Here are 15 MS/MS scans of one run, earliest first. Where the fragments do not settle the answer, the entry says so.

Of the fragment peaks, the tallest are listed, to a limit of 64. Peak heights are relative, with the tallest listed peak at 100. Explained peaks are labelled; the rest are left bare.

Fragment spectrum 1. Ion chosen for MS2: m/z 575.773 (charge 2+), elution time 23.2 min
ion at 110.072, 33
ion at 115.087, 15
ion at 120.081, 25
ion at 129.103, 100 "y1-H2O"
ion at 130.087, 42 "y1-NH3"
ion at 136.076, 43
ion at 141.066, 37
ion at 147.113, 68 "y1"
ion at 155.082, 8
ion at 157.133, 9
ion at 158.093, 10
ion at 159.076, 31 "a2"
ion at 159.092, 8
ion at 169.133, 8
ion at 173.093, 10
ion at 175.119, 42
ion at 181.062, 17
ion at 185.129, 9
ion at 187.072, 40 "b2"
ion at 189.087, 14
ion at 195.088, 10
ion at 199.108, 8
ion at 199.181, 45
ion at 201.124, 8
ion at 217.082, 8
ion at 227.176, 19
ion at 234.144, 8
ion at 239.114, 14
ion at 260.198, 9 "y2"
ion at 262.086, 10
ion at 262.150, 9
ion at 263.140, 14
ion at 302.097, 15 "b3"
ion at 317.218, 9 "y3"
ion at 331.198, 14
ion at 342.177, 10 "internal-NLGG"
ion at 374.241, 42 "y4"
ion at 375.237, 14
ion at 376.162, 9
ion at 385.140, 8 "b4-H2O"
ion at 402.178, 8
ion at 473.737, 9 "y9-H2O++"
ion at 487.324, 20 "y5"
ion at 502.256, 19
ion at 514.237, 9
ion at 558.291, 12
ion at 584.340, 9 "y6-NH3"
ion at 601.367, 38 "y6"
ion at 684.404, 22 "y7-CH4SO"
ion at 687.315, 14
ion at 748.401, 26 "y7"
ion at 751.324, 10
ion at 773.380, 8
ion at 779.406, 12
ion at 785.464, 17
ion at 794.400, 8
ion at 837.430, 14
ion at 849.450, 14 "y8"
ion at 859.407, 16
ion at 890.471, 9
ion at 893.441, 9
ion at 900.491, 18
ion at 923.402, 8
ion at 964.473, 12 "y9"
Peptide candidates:
1. ADDTM[Oxidation]NLGGIK - firm

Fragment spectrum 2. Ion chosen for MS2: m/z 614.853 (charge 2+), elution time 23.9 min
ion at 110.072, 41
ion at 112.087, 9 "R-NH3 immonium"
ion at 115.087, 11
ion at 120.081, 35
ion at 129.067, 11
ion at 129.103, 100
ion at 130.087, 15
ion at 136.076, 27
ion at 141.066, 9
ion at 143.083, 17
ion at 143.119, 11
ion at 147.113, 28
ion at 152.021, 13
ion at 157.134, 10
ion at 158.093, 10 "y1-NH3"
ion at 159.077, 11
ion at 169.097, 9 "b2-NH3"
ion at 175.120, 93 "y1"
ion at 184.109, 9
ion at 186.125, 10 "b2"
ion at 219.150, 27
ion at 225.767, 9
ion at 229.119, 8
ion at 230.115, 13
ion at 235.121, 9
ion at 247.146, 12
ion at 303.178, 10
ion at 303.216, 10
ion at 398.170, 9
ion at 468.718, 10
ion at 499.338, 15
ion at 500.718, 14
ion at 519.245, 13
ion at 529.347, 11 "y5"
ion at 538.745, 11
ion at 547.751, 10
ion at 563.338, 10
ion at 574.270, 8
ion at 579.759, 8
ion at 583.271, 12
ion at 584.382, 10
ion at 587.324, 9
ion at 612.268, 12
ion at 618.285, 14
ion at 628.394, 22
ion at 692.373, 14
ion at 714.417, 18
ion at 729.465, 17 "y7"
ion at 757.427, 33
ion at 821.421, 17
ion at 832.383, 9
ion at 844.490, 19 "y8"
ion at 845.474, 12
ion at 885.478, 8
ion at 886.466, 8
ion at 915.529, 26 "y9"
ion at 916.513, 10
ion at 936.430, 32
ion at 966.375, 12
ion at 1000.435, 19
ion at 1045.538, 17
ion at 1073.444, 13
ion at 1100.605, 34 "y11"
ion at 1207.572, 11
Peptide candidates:
1. KGQADTVGIALR - firm

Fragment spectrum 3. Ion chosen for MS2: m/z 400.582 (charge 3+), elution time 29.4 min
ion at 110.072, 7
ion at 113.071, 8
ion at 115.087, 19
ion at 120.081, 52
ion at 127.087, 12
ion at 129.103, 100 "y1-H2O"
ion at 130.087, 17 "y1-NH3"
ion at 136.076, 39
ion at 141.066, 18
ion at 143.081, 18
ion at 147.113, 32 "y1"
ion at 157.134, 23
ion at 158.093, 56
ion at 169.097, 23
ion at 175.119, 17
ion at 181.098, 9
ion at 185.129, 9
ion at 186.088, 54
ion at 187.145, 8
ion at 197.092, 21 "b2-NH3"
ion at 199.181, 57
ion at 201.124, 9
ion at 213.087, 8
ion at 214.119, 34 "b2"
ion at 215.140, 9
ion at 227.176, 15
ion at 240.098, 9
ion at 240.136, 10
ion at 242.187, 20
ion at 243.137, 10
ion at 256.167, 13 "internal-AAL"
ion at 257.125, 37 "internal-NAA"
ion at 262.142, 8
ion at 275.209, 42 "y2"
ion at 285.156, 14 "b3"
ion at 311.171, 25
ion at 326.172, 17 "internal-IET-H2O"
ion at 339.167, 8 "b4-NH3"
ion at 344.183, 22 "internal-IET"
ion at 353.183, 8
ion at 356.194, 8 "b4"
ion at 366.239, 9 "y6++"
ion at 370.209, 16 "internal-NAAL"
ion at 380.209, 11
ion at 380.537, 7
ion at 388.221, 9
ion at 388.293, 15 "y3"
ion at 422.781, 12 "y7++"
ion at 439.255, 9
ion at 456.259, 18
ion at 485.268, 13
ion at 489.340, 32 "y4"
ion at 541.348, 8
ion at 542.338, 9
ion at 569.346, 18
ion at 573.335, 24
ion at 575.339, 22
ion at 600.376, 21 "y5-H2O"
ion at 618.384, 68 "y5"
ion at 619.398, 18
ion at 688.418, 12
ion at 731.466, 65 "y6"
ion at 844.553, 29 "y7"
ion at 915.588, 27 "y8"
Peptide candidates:
1. VNAALIETLKK - firm

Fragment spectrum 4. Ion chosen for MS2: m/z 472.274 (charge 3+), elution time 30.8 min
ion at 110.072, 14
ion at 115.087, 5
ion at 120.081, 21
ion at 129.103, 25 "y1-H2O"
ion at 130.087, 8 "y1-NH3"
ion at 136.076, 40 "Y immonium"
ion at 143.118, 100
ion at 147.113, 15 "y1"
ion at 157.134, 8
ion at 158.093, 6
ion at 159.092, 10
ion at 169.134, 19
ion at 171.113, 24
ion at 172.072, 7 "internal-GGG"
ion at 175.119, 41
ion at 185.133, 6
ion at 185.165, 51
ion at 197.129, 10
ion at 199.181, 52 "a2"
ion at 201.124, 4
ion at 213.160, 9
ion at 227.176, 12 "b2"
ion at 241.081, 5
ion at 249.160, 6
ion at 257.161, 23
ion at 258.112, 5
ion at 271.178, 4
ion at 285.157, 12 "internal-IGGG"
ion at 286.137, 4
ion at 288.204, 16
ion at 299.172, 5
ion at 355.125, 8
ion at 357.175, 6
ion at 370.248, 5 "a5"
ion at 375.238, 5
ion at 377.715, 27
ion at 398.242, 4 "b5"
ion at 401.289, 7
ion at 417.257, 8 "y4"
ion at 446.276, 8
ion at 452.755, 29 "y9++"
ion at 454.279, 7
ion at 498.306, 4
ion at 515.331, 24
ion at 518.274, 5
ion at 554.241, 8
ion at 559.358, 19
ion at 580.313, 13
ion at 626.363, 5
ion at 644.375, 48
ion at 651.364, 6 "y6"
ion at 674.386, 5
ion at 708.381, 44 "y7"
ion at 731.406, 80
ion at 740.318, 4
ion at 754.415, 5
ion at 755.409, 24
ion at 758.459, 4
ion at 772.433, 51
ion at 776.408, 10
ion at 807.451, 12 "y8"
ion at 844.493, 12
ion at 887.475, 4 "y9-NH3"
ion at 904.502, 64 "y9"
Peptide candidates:
1. IIGGGLPVGAYGGRK - firm

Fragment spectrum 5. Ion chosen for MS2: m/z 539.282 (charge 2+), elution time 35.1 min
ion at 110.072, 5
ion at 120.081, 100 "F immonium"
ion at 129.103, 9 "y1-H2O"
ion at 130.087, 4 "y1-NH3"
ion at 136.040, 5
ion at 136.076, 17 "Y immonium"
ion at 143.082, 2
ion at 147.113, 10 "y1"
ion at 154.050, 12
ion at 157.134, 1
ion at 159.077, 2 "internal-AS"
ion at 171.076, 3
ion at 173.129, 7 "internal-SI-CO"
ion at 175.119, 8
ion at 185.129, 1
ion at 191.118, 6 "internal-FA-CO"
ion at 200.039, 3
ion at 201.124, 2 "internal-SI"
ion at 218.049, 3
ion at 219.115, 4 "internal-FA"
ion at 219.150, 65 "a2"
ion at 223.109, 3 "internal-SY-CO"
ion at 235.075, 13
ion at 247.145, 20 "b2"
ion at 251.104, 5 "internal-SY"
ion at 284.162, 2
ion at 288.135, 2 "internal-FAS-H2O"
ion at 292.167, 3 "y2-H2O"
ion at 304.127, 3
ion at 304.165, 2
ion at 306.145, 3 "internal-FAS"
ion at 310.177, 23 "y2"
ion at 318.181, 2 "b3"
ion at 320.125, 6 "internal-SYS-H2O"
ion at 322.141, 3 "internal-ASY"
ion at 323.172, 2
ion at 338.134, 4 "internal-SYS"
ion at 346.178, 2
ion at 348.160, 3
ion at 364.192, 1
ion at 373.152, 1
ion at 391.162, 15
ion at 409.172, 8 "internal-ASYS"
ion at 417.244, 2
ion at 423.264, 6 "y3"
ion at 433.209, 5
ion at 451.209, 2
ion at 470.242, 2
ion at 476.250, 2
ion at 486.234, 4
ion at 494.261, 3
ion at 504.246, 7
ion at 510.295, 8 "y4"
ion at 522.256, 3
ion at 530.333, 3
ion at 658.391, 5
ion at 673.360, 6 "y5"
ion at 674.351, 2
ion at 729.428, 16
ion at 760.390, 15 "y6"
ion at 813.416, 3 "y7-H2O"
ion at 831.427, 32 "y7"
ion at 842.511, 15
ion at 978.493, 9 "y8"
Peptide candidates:
1. VFASYSIYK - firm

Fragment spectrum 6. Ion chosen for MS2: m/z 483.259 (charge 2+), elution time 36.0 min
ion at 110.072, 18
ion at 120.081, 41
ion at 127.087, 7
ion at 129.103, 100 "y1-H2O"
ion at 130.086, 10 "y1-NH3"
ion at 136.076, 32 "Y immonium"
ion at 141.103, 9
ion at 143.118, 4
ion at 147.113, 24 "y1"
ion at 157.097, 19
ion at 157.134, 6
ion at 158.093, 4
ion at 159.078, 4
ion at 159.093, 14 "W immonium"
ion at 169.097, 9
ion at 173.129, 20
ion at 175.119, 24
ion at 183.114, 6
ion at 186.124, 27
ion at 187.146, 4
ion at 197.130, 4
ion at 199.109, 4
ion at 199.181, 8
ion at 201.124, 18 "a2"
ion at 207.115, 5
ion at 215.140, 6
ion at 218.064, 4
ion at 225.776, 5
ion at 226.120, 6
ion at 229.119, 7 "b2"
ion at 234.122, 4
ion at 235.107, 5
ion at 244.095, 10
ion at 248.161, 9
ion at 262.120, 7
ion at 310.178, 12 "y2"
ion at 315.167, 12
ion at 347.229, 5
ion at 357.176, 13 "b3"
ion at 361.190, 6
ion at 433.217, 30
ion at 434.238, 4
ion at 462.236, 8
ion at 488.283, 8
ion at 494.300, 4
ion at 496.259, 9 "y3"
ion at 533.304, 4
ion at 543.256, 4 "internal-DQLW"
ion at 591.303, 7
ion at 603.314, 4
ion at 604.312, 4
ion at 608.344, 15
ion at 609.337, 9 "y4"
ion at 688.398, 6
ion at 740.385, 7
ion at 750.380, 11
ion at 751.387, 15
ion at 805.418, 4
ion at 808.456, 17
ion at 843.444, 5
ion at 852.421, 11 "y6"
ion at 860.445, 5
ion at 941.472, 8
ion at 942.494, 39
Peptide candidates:
1. IDQLWYK - firm

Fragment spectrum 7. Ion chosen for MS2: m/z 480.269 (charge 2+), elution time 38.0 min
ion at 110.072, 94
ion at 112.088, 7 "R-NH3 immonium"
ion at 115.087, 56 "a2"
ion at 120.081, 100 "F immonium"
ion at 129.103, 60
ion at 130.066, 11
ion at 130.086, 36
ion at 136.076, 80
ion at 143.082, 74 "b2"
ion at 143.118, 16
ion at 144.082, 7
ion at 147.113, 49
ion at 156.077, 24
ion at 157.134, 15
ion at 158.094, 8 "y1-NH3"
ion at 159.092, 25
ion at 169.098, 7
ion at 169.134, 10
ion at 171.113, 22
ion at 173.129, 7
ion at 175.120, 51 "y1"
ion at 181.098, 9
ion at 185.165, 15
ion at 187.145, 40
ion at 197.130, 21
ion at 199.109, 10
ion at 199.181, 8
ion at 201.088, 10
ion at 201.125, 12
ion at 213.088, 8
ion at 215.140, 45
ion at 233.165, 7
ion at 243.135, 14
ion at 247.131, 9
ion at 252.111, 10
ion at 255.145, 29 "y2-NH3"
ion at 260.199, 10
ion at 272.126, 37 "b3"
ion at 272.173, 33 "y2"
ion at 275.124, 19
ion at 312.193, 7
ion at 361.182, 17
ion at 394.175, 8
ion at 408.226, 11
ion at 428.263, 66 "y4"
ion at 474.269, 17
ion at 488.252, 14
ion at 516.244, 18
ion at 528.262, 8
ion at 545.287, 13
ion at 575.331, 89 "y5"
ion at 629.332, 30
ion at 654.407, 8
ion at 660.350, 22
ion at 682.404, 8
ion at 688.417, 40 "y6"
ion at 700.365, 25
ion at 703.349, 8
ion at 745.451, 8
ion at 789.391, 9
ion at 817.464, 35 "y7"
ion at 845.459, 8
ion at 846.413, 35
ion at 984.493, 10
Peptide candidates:
1. AAELFGVPR - firm

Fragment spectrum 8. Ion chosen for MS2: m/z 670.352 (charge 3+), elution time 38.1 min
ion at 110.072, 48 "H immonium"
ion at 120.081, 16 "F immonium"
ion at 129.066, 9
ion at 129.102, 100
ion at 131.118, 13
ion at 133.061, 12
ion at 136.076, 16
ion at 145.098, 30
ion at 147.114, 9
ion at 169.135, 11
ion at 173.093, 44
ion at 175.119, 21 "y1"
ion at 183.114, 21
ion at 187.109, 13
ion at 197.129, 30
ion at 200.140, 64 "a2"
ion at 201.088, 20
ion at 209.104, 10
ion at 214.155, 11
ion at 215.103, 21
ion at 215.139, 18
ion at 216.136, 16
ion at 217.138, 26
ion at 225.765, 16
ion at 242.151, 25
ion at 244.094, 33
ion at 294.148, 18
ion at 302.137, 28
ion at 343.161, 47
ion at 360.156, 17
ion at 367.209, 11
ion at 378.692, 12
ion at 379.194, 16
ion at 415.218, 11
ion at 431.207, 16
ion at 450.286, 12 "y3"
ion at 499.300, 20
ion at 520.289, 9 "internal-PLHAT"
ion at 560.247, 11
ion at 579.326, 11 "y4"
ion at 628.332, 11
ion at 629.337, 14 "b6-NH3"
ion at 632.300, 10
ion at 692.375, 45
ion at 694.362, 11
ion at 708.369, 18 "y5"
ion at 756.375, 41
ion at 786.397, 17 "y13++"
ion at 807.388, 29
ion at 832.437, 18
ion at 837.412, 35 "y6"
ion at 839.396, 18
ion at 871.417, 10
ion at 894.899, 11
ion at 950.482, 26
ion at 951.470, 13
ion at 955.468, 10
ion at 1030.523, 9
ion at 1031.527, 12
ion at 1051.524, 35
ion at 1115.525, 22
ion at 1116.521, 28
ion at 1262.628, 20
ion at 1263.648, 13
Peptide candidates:
1. NLPLHATPSQLEEEFKR - firm

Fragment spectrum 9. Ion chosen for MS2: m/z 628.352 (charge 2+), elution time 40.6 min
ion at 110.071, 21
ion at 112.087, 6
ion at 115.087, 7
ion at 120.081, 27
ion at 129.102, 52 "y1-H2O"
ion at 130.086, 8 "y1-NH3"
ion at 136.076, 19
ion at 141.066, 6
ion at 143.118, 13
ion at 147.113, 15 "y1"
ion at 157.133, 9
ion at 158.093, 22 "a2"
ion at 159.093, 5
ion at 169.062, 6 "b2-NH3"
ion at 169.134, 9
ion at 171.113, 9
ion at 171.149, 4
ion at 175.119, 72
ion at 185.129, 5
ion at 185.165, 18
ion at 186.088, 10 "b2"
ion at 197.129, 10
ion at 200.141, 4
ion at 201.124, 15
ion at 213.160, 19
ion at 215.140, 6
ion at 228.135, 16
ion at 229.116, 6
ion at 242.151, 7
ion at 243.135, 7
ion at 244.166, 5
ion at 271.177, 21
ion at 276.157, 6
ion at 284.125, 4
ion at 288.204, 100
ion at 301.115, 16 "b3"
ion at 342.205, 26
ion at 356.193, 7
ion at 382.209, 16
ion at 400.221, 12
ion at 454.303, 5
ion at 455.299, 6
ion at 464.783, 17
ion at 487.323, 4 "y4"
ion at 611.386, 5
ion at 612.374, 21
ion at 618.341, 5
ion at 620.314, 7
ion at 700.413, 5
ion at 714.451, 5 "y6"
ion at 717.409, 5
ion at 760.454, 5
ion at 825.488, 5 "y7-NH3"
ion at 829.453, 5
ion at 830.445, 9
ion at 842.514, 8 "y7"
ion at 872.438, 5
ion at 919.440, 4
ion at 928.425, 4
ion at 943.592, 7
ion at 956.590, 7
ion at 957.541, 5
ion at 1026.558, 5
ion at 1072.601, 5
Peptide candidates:
1. ANDIQNINILK - good

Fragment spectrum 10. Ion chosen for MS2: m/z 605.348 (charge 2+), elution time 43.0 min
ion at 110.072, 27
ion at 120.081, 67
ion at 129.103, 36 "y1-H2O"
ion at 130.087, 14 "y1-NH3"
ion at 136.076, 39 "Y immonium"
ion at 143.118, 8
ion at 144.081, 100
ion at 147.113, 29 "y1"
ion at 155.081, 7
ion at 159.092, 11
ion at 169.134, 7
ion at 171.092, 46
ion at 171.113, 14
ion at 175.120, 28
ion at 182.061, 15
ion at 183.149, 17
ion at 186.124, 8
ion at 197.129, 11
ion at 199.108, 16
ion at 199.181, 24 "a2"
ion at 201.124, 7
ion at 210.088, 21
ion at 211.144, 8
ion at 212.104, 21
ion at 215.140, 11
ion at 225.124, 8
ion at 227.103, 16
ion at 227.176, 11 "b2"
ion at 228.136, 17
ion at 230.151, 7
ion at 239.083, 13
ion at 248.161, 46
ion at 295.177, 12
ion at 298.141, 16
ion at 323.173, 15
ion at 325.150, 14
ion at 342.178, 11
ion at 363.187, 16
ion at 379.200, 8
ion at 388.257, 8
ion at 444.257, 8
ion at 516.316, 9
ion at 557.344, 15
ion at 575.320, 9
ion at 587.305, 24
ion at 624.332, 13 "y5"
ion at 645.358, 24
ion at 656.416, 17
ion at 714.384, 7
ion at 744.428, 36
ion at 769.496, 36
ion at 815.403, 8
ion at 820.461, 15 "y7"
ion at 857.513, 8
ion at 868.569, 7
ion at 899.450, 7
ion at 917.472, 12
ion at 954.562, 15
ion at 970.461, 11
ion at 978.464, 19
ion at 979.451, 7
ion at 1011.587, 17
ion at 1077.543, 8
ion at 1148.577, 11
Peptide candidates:
1. IIYPVYLNSK - tentative
2. ILYPVYINSK - tentative

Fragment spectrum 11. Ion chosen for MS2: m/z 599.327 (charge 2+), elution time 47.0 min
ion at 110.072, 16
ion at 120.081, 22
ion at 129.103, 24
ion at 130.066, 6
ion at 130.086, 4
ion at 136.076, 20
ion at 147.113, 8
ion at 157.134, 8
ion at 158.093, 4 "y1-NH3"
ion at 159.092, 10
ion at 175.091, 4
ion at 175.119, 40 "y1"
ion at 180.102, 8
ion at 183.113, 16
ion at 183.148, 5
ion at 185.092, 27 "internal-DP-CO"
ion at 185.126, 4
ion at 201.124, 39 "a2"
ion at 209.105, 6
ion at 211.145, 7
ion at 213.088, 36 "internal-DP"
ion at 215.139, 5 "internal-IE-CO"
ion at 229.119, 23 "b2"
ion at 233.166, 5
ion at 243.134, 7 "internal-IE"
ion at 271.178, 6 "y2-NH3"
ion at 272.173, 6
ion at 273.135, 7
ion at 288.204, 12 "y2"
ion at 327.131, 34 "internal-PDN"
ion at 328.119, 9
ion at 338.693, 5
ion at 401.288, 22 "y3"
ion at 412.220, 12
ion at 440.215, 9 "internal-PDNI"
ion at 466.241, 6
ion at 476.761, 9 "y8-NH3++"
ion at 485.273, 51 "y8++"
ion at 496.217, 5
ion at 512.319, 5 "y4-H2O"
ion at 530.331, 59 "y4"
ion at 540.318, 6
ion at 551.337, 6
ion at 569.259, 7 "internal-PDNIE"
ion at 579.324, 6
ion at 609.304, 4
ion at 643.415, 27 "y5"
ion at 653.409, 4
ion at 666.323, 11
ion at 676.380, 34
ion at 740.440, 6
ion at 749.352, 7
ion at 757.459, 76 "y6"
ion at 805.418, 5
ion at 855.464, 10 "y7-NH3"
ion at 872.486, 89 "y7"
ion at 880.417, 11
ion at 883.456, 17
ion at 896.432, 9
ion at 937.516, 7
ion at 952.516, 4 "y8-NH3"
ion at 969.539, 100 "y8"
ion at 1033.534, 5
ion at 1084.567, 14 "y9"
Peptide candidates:
1. IDPDNIEILR - firm
Probable co-eluting peptide: HAADTLGVDLEPLYQR [z=3] - b2 209.105, y3 466.241, b5 496.217, y4 579.324, b6 609.304, b7 666.323, y5 676.380, y6 805.418, b9 880.417, y8 1033.534

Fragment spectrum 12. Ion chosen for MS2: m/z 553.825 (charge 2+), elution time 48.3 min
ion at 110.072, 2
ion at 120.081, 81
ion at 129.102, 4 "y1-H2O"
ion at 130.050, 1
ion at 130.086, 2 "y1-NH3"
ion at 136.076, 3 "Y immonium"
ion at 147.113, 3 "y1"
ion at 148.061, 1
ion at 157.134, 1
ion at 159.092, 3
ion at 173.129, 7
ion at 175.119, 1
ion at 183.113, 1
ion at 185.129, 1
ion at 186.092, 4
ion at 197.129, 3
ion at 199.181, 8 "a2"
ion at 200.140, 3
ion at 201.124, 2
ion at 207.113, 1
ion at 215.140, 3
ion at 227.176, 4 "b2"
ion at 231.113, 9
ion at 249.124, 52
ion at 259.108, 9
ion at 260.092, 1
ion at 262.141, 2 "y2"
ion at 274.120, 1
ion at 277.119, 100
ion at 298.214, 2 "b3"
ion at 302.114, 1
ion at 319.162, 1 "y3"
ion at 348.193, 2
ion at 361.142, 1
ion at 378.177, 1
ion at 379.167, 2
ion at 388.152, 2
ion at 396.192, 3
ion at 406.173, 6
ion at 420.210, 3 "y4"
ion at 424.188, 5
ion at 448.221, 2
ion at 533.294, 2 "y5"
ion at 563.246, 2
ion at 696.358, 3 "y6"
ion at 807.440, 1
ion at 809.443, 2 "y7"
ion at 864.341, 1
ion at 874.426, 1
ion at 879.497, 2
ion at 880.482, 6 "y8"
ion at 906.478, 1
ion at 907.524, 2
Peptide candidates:
1. LLALYLTGDK - good

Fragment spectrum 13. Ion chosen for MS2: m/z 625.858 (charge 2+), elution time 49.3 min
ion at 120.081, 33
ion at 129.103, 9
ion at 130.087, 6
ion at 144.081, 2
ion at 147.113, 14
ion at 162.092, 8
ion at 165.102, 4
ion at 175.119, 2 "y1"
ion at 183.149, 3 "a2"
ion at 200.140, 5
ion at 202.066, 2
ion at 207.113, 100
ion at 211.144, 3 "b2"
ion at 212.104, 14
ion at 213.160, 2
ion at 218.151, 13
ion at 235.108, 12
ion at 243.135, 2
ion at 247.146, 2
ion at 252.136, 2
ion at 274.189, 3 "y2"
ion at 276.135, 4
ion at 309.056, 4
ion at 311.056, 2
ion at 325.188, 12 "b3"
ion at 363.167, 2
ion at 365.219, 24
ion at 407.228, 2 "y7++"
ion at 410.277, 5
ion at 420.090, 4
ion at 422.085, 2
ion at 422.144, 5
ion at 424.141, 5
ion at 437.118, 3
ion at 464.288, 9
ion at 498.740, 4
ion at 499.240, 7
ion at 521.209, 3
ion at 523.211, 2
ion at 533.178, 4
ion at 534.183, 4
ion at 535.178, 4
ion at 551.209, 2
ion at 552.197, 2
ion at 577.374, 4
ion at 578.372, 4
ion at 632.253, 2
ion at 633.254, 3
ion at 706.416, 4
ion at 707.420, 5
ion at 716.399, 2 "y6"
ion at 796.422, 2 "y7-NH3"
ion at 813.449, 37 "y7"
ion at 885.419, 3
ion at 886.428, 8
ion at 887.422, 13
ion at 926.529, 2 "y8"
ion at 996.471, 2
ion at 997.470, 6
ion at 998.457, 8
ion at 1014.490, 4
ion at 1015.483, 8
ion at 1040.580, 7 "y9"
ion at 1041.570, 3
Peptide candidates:
1. LPNIPALEEVR - firm

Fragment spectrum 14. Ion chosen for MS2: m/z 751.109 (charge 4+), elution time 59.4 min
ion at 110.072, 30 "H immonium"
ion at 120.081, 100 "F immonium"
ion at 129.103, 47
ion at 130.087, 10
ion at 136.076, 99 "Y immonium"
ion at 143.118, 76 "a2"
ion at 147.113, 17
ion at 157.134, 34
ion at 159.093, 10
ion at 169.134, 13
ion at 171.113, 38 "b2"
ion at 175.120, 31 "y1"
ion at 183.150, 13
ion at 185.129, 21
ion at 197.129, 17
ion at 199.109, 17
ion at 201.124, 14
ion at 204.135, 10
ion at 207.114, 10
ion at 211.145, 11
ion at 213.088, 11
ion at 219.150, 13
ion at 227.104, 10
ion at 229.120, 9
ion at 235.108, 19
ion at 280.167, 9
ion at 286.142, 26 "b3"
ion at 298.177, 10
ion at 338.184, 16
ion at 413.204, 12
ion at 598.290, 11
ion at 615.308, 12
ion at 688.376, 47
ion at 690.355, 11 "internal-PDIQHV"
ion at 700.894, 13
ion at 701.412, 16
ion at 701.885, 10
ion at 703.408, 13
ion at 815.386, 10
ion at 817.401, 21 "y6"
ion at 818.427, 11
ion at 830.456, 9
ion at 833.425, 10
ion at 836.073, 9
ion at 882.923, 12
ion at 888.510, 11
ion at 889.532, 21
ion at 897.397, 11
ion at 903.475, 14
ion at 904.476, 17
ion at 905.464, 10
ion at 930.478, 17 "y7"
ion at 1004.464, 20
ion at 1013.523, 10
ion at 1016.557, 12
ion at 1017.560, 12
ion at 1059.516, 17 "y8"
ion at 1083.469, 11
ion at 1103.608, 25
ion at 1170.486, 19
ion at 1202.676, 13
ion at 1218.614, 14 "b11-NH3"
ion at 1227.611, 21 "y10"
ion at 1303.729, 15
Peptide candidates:
1. GLDFPDIQHVINYDM[Oxidation]PAEIENYVHR - good

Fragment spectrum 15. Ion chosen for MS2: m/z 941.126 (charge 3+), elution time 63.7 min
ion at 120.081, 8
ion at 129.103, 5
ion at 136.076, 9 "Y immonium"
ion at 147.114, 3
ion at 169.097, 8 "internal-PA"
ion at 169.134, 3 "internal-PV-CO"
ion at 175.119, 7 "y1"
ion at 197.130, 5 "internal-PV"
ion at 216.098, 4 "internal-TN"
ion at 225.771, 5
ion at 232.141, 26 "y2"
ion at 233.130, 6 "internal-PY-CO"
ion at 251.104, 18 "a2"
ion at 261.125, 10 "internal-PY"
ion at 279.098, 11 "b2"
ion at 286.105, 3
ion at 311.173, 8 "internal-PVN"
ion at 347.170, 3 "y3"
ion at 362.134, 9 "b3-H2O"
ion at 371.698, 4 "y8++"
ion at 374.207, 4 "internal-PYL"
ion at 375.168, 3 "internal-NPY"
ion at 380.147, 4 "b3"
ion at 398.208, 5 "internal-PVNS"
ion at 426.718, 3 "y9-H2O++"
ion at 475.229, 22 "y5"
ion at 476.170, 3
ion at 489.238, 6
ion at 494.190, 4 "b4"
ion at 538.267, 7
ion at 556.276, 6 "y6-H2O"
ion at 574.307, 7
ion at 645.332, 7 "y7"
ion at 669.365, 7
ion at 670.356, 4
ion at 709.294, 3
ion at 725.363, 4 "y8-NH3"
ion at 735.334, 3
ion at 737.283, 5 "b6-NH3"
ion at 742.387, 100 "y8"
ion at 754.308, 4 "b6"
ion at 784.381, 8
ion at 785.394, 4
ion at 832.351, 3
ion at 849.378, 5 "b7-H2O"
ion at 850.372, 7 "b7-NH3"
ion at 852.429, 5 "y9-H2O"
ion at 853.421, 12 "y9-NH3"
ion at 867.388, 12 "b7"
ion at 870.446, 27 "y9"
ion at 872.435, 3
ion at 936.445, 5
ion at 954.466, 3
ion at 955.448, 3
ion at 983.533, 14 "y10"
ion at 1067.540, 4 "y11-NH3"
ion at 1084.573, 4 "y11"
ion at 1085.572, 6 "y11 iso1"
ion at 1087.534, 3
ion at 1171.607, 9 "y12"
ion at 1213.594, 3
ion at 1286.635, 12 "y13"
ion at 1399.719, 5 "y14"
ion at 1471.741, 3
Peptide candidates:
1. DYTNPYLPVNSSAIDSTLQPAVGADGR - firm

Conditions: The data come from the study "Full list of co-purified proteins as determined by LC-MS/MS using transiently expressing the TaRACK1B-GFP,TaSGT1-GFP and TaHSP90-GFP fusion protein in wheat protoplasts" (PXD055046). The sample was prepared from Triticum aestivum. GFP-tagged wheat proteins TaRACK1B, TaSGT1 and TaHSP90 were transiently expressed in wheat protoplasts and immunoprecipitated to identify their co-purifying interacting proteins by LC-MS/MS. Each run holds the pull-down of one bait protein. Protoplasts harvested 16 h after transfection, lysed, immunoprecipitated on beads, glycine elution; SDS lysis, overnight trypsin digestion, C18 desalting; nanoLC (Easy nLC) Q Exactive LC-MS/MS, data-dependent acquisition. Protease used: trypsin. Fragmented by HCD.